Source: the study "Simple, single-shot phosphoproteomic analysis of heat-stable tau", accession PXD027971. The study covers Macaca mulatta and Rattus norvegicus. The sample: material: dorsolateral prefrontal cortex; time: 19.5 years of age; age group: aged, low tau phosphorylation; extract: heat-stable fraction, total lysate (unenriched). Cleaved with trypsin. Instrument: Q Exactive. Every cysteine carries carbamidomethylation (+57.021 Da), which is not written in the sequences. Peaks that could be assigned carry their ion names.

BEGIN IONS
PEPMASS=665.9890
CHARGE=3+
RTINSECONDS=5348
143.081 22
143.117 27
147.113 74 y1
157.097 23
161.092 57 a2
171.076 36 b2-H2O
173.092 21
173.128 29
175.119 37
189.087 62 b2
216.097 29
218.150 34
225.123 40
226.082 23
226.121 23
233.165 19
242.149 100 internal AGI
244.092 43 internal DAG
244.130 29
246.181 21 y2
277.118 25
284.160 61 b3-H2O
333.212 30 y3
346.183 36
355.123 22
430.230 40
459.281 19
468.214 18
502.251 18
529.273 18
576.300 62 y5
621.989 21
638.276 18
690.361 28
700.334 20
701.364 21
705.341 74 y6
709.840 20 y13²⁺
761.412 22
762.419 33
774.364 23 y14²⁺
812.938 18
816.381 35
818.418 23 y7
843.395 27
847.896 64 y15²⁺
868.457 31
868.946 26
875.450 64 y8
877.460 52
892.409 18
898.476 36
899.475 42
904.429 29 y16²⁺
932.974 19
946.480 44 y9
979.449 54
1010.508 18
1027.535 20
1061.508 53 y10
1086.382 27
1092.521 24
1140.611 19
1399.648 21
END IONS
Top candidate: TSLFENDKDAGIENESVK
Confidence in the match: almost certain, 99%
Modified residues: none | Calculated mass: 1994.9433 Da | Mass error: +0.9 ppm | Bond coverage: 13 of 17 | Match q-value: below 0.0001 | Measured neutral mass: 1994.945 Da | Order not shown by the fragments: T1-S2, N6-K8, N14-E15